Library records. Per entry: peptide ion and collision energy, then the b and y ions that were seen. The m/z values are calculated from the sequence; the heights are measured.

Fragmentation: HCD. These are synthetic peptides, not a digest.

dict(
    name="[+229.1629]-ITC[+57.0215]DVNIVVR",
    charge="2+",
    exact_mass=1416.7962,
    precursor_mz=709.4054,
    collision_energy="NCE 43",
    mz=[175.119,274.187,343.254,373.256,444.302,486.340,600.383,604.333,699.451,719.360,814.478,818.428,932.471,974.509,1045.555,1075.556,1144.623],
    intensity=[1.000,0.150,0.400,0.120,0.170,0.080,0.060,0.080,0.510,0.760,0.060,0.230,0.460,0.050,0.070,0.120,0.020],
    assignment=["y1","y2","b1","y3","b2","y4","y5","b3","y6","b4","y7","b5","b6","y8","b7","y9","b8"]
)

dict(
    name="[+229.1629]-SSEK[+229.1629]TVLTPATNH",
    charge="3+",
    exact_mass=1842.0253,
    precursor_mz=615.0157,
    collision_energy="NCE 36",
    mz=[156.077,270.120,317.202,371.167,404.234,442.204,445.771,496.295,533.277,539.257,545.829,602.371,640.305,652.895,701.421,736.940,787.464,844.485,890.535,991.582,1090.651,1203.735,1304.783],
    intensity=[0.760,0.170,0.040,0.080,0.010,0.020,0.060,0.180,0.040,0.100,0.480,0.660,0.010,1.000,0.050,0.290,0.100,0.120,0.020,0.020,0.030,0.050,0.050],
    assignment=["y1","y2","b1","y3","b2","y4","b4^2","b5^2","b3","y5","b6^2","b7^2","y6","b8^2","b9^2","b10^2","b11^2","b12^2","b4","b5","b6","b7","b8"]
)

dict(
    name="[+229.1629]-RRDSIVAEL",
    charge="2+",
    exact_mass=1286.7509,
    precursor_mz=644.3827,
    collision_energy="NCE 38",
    mz=[132.102,261.145,332.182,372.719,386.271,429.261,431.250,478.796,514.314,542.372,578.835,657.399,857.515,902.494,956.584],
    intensity=[0.090,0.060,0.040,0.240,0.110,0.280,0.030,0.540,0.400,0.080,1.000,0.110,0.030,0.070,0.040],
    assignment=["y1","y2","y3","b4^2","b1","b5^2","y4","b6^2","b7^2","b2","b8^2","b3","b5","y8","b6"]
)

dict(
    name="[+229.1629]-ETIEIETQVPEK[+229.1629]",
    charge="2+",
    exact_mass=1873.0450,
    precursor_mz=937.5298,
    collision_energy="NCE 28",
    mz=[359.213,376.276,460.260,505.318,573.345,602.371,701.440,702.387,815.471,829.498,930.546,944.514,1045.562,1059.588,1172.672,1173.620,1272.688,1301.715,1414.799,1498.784,1515.847],
    intensity=[0.120,0.180,0.100,0.010,0.130,1.000,0.150,0.240,0.180,0.060,0.180,0.230,0.080,0.130,0.080,0.220,0.400,0.100,0.020,0.020,0.050],
    assignment=["b1","y1","b2","y2","b3","y3","y4","b4","b5","y5","y6","b6","b7","y7","y8","b8","b9","y9","y10","b11","y11"]
)

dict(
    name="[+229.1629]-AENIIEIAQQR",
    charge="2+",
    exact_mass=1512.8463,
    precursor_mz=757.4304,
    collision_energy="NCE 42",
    mz=[175.119,301.207,303.178,430.250,431.236,502.273,544.293,615.357,657.377,744.400,770.461,857.484,899.504,970.568,1012.588,1083.625,1084.611,1213.654],
    intensity=[0.670,0.430,0.150,0.460,0.110,0.200,1.000,0.400,0.980,0.150,0.420,0.230,0.750,0.090,0.120,0.080,0.200,0.090],
    assignment=["y1","b1","y2","b2","y3","y4","b3","y5","b4","y6","b5","y7","b6","y8","b7","b8","y9","y10"]
)

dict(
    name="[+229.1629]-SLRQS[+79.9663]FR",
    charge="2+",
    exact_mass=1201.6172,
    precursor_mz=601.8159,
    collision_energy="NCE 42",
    mz=[175.119,317.202,322.187,357.727,430.286,586.387,714.446],
    intensity=[1.000,0.280,0.430,0.120,0.230,0.160,0.060],
    assignment=["y1","b1","y2","b4^2","b2","b3","b4"]
)

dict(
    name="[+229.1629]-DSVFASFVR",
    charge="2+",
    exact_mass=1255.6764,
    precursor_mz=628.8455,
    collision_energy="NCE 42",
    mz=[175.119,274.187,345.197,421.256,432.229,508.288,531.298,579.325,678.366,726.393,749.403,825.462,836.435,912.494,983.504],
    intensity=[1.000,0.090,0.340,0.050,0.260,0.050,0.360,0.050,0.270,0.070,0.210,0.040,0.240,0.230,0.040],
    assignment=["y1","y2","b1","y3","b2","y4","b3","y5","b4","y6","b5","y7","b6","y8","b7"]
)

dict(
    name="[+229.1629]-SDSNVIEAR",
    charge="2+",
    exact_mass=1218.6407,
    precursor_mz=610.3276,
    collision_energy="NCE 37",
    mz=[175.119,246.156,317.202,375.199,432.229,488.283,519.261,587.351,633.304,701.394,732.373,788.426,845.457,903.453,974.499,1045.536],
    intensity=[0.740,0.530,0.100,0.080,0.380,0.080,0.110,0.040,0.860,0.060,1.000,0.590,0.370,0.110,0.380,0.260],
    assignment=["y1","y2","b1","y3","b2","y4","b3","y5","b4","y6","b5","y7","b6","y8","b7","b8"]
)

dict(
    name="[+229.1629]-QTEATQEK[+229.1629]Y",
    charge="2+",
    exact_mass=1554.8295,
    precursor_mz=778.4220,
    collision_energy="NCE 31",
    mz=[358.229,459.276,539.339,588.319,659.356,668.382,687.885,760.404,796.440,888.462,897.488,968.525,1017.505,1097.568,1198.615],
    intensity=[0.720,0.190,0.460,0.510,0.290,0.290,0.950,0.280,0.250,0.270,0.400,0.650,0.520,0.340,1.000],
    assignment=["b1","b2","y2","b3","b4","y3","b8^2","b5","y4","b6","y5","y6","b7","y7","y8"]
)